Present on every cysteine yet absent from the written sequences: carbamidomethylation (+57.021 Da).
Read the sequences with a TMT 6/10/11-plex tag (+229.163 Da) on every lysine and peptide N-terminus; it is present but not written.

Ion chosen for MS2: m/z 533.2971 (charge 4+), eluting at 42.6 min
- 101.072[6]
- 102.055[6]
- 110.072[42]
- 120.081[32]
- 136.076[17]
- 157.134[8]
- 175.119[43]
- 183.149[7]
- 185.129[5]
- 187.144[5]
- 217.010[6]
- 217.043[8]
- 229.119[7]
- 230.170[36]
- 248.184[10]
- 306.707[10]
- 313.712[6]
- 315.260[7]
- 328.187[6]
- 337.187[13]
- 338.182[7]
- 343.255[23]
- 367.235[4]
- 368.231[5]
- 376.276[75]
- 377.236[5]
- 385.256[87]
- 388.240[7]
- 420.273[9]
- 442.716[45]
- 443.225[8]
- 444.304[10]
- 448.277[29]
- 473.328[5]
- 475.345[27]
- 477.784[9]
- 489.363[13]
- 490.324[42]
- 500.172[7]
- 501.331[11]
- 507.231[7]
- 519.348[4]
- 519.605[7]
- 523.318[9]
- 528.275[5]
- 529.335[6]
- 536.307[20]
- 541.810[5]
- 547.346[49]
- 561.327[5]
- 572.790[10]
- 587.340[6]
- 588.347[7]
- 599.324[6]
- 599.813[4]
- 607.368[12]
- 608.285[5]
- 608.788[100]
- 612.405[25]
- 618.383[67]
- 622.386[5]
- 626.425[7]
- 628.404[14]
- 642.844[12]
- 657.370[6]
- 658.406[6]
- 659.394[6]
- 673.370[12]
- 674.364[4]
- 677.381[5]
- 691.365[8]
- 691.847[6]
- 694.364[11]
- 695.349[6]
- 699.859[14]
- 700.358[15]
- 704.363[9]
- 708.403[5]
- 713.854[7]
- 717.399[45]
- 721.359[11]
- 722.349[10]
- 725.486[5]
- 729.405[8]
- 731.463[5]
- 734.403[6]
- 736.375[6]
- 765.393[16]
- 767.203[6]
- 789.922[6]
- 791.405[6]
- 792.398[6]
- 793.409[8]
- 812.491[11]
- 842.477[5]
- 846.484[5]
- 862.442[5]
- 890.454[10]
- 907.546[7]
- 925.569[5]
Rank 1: FAVALDSDQN[Deamidated]NIHVK 75%; FAVALDSDQNN[Deamidated]IHVK 20%
Too few site-determining ions to place the modification firmly.
Annotated peaks, taking the likeliest candidate:
m/z 101.072: imm Q
m/z 110.072: imm H
m/z 120.081: imm F
m/z 230.170: tag ion
m/z 306.707: y3++
m/z 376.276: y1
m/z 377.236: b1
m/z 420.273: y5++
m/z 448.277: b2
m/z 475.345: y2
m/z 477.784: y6++
m/z 519.348: a3
m/z 529.335: b3-H2O
m/z 541.810: y7++
m/z 547.346: b3
m/z 599.324: y8++
m/z 612.405: y3
m/z 618.383: b4
m/z 642.844: y9++
m/z 691.847: y10-NH3++
m/z 700.358: y10++
m/z 725.486: y4
m/z 731.463: b5
m/z 846.484: b6

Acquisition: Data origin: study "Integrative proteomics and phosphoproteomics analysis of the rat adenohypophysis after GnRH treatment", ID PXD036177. The sample was sourced from Rattus norvegicus. Sample conditions: material: adenohypophysis; multiplexed conditions: negative control and GnRH (gonadorelin) treated. The protease used was trypsin. For these measurements the instrument was Q Exactive HF and fragmentation was done by HCD.